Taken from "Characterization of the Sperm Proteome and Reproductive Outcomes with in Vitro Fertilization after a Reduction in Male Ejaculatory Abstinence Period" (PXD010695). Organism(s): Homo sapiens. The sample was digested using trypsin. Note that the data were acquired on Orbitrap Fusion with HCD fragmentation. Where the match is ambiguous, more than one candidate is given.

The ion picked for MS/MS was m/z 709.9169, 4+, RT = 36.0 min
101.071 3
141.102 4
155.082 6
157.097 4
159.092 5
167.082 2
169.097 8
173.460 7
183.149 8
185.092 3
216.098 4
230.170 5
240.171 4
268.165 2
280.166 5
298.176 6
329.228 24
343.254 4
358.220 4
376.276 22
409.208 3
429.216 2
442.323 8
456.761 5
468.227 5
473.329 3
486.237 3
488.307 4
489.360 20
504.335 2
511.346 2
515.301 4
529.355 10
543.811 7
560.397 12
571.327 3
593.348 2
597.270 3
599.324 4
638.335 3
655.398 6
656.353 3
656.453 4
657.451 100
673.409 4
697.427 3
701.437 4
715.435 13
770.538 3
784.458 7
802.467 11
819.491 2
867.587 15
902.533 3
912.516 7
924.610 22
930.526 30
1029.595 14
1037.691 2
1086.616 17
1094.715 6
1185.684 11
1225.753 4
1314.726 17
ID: (tmt)-IVSWSQVGVEPSIMGIGPIPAIK(tmt)
ID confidence: near certain
Modified residues: a TMT 6/10/11-plex tag on the N-terminus and a TMT 6/10/11-plex tag on K23; Chemical formula: C126[13C]8H220N28[15N]2O34S; Monoisotopic mass: 2835.6338 Da; Mass error: +1.7 ppm; Explained intensity: 84%; Bonds covered: 20 of 22; Precursor neutral mass: 2835.638 Da; Order not shown by the fragments: P11-I13
Fragment annotation: 101.071: imm. Q, 141.102: int PA-CO, 155.082: int GP, 157.097: int VG, 159.092: imm. W, 167.082: int PS-H2O, 169.097: int PA, 185.092: int PS, 216.098: int SQ, 230.170: tag ion, 268.165: int IGP, 280.166: int PSI-H2O, 298.176: int PSI, 329.228: y4(2+), 343.254: b1, 376.276: y1, 429.216: int PSIM, 442.323: b2, 486.237: int PSIMG, 489.360: y2, 511.346: b3-H2O, 529.355: b3, 560.397: y3, 599.324: int PSIMGI, 657.451: y4, 697.427: b4-H2O, 715.435: b4, 770.538: y5, 784.458: b5-H2O, 802.467: b5, 867.587: y6, 902.533: a6, 912.516: b6-H2O, 924.610: y7, 930.526: b6, 1029.595: b7, 1037.691: y8, 1086.616: b8, 1094.715: y9, 1185.684: b9, 1225.753: y10, 1314.726: b10